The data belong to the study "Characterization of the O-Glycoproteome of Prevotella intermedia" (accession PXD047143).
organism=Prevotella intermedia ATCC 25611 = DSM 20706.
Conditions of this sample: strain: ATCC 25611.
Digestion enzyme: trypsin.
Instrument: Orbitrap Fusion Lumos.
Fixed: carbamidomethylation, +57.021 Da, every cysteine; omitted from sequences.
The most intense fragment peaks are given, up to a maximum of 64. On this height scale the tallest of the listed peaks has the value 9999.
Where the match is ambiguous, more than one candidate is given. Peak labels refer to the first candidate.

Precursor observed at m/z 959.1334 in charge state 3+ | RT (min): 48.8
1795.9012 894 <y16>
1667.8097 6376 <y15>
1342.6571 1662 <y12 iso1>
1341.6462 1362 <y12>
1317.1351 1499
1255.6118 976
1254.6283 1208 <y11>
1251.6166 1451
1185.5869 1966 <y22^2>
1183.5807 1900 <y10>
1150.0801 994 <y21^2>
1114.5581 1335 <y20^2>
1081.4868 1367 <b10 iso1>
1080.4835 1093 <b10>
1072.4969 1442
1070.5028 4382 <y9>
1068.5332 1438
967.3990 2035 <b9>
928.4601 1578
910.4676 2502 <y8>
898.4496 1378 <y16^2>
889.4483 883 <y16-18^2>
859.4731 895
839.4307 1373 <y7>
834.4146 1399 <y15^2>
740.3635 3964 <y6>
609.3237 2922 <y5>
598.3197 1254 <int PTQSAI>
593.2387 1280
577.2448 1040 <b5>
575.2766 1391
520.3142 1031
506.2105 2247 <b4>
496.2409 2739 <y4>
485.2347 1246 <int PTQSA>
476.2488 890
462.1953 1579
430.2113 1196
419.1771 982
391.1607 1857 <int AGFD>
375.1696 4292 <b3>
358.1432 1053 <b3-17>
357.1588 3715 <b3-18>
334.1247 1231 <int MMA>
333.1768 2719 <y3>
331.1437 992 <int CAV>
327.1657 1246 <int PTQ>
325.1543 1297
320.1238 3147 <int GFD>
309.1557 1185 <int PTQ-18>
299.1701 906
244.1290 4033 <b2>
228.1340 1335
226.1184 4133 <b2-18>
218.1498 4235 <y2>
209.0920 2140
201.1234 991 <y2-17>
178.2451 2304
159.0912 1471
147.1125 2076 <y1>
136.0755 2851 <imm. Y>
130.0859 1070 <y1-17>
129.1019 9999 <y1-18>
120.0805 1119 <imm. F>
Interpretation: DKMMAAGFDIKPTQSAICAVMLYDAK (99%)
Modifications: only the fixed ones; Theoretical neutral mass: 2874.3788 Da; Mass error: -0.2 ppm; Intensity explained: 79%; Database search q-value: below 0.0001; Protein match: 2-amino-3-ketobutyrate coenzyme A ligase (kbl, A0A2G9II59)